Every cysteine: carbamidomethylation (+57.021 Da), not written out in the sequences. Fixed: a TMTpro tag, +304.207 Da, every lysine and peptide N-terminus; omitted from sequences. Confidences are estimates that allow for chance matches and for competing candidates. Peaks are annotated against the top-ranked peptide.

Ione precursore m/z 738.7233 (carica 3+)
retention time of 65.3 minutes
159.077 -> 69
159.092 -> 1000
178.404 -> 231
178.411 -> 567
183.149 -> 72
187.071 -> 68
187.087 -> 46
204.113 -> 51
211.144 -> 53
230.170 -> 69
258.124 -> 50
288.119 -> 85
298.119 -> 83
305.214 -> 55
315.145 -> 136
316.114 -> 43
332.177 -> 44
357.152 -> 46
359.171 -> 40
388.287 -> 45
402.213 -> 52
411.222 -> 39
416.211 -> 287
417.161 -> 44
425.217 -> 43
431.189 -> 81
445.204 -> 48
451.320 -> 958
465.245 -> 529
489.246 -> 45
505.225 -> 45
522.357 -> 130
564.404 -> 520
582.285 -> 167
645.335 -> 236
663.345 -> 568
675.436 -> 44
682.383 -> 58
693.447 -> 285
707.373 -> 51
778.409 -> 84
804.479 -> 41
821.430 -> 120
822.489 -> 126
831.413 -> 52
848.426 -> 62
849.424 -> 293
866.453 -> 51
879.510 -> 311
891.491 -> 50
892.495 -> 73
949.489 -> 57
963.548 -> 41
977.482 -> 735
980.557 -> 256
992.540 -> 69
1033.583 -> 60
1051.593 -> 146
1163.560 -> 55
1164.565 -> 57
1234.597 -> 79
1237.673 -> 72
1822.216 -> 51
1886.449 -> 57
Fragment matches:
- y1+, 451.320
- y2+, 564.404
- y3+, 693.447
- y4+, 822.489
- y5+, 879.510
- y6+, 980.557
- y7+, 1051.593
- y8+, 1237.673
- b1+, 465.245
- b3+, 663.345
- b4+, 849.424
- b5+, 977.482
- b6+, 1163.560
- b7+, 1234.597
- y3-H2O+, 675.436
- y4-H2O+, 804.479
- y7-H2O+, 1033.583
- y12-H2O++, 866.453
- b3-H2O+, 645.335
- b4-H2O+, 831.413
- a4+, 821.430
- a5+, 949.489
- TG internal, 159.077
- GE internal, 187.071
- WA internal, 258.124
- TGE internal, 288.119
- WQ internal, 315.145
- GEE internal, 316.114
- WAT internal, 359.171
- TGEE internal, 417.161
- imm. W, 159.092
- tag ion, 305.214
- b6+ M+1, 1164.565
Peptide call: CPTWQWATGEELK [99%]
Mods: only the fixed ones
Molecular formula: C88[13C]14H154N20[15N]4O28S
Theoretical neutral mass: 2213.1436 Da
Matched intensity: 72%
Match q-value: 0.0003
From protein: Ubiquitin-like-conjugating enzyme ATG3 (ATG3, Q9NT62)
Precursor neutral mass: 2213.148 Da
Cleavage: one end was not made by the enzyme
Order not fixed by the main ion series: P2-T3

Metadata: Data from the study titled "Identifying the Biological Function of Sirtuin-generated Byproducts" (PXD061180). The sample material stems from Homo sapiens. Conditions of this sample: strain: HCT116; material: cell lysate; extract: soluble fraction after 48-58 °C heat gradient; multiplexed treatments: water control, O-acetyl-ADP-ribose, ADP-ribose, nicotinamide, NAD, AMP (1 mM each). Digestion protease: trypsin. The measurements used Orbitrap Fusion Lumos as the mass spectrometer and HCD for fragmentation.